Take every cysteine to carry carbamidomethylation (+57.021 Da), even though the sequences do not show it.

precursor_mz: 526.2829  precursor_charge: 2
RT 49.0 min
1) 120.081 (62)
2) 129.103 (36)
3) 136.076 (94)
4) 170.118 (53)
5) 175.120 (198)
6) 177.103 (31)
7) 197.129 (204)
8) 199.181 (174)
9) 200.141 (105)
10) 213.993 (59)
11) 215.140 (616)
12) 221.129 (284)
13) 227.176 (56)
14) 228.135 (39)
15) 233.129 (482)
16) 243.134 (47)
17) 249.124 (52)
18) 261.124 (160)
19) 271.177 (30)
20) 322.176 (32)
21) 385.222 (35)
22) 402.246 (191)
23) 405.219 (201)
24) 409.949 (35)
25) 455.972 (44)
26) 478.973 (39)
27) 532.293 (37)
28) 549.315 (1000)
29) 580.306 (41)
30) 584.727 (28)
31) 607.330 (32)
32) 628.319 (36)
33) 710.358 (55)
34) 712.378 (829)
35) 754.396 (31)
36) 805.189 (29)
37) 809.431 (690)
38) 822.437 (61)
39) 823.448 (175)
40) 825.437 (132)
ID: ELPYFNIR (prob. 99%)
Share of listed intensity explained: 74%
Source protein: Delayed-rectifier potassium channel regulatory subunit KCNS3 (KCNS3, Q9BQ31)
Position in protein: 434-441
Measured neutral mass: 1050.551 Da
Order taken from the database: E1-L2, N6-I7
Peak annotations:
120.081 → immonium F
136.076 → immonium Y
175.120 → y1
200.141 → NI-CO internal
215.140 → a2
228.135 → NI internal
233.129 → PY-CO internal
243.134 → b2
261.124 → PY internal
271.177 → y2-NH3
322.176 → b3-H2O
385.222 → y3-NH3
402.246 → y3
405.219 → y6^2+
532.293 → y4-NH3
549.315 → y4
712.378 → y5
809.431 → y6

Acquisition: Sample source (organism): Homo sapiens. The experiment used HCD for fragmentation.